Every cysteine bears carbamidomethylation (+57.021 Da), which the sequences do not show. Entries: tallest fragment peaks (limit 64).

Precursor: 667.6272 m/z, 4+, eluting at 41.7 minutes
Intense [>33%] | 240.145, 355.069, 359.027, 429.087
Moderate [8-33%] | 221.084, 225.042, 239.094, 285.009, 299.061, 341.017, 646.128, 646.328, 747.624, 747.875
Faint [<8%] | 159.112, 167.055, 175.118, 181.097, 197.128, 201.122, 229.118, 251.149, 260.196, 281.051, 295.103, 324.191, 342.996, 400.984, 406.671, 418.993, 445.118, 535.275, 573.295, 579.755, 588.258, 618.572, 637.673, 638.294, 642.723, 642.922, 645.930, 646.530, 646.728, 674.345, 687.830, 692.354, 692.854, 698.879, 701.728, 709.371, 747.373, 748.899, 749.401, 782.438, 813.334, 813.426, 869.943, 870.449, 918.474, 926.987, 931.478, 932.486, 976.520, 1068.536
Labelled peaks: 260.20 y2+; 698.88 y12++; 324.19 b3+; 637.67 b16+++; 197.13 a2+
Top candidate: [Gln->pyro-Glu]-QLVEIEKVVLHPNYHQVDIGLIK
Probability correct: 0.60
Measured neutral mass: 2666.480 Da

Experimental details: Sample conditions: material: plasma. Protease used: trypsin. Acquired with HCD fragmentation.